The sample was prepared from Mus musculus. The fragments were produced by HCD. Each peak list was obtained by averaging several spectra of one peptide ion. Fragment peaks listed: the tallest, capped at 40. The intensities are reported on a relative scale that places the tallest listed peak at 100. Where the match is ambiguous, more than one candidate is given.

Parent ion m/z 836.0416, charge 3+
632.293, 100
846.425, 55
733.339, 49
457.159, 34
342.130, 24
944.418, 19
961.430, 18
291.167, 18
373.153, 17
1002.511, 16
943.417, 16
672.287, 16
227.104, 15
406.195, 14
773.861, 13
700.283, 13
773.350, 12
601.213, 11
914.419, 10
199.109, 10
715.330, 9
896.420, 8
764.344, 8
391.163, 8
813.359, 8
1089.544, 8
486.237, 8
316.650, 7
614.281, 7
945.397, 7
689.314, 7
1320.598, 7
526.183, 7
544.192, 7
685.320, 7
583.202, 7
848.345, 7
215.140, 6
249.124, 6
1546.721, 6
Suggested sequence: EFNLDDNIPEDDSGVLTPEDSGK - 99%
Intensity explained: 84%
Taxon: Mus musculus
Order not fixed by the main ion series: E1-N3, L4-N7, P9-D12, G14-V15, P18-E19, S21-K23
Marked peaks: 199.109 (int(TP)) | 215.140 (int(LT)) | 227.104 (int(PE)) | 249.124 (a2) | 291.167 (y3) | 316.650 (y6^2) | 342.130 (int(PED)) | 373.153 (b3-H2O) | 391.163 (b3) | 406.195 (y4) | 457.159 (int(PEDD)) | 486.237 (b4-H2O) | 544.192 (int(PEDDS)) | 601.213 (int(PEDDSG)) | 614.281 (y6-H2O) | 632.293 (y6) | 715.330 (y7-H2O) | 733.339 (y7) | 764.344 (y15-H2O^2) | 773.350 (y15^2) | 773.861 (y15^2 M+1) | 846.425 (y8) | 848.345 (b7) | 943.417 (b8-H2O) | 944.418 (b8-H2O M+1) | 961.430 (b8) | 1002.511 (y10) | 1089.544 (y11)